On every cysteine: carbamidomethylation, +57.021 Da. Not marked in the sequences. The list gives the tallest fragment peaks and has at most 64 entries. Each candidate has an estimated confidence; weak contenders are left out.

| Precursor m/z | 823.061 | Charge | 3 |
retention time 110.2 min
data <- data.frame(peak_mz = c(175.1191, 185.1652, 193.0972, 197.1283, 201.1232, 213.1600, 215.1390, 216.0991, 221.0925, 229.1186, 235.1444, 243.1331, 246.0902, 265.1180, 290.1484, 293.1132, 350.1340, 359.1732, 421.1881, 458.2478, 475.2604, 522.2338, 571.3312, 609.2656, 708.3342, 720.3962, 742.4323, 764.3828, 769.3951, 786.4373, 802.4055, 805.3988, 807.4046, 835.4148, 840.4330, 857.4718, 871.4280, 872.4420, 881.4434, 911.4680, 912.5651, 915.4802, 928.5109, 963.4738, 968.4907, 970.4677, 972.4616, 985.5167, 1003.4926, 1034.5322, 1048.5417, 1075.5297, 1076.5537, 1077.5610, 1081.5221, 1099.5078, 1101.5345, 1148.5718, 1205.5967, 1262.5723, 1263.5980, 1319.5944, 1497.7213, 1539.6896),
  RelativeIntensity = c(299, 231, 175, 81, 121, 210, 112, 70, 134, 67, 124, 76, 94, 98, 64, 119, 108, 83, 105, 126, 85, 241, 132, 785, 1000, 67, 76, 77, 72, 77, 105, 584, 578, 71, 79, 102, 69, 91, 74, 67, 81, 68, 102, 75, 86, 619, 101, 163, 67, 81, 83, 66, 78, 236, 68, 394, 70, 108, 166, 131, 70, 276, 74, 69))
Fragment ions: 175.12 -> y1, 290.15 -> y2, 421.19 -> y3, 522.23 -> y4, 609.27 -> y5, 708.33 -> y6, 807.40 -> y7, 970.47 -> y8, 1099.51 -> y9, 1262.57 -> y10, 1319.59 -> y11, 1539.69 -> y13, 213.16 -> b2, 458.25 -> b4, 571.33 -> b5, 985.52 -> b11, 1148.57 -> b12, 1205.60 -> b13, 1497.72 -> b15, 769.40 -> b8-NH3, 840.43 -> b9-NH3, 911.47 -> b10-NH3, 968.49 -> b11-NH3, 185.17 -> a2, 193.10 -> GY-CO internal, 216.10 -> GSA internal, 221.09 -> GY internal, 246.09 -> MN internal, 265.12 -> YE-CO internal, 293.11 -> YE internal, 350.13 -> GYE internal, 359.17 -> MNI internal
ID: IVMNIGSAAAGYGYEYVVSTMDR
How sure: 99%
Alternatives: nothing close
Modified residues: none
Elemental formula: C108H167N27O35S2

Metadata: The proteins underwent trypsin digestion.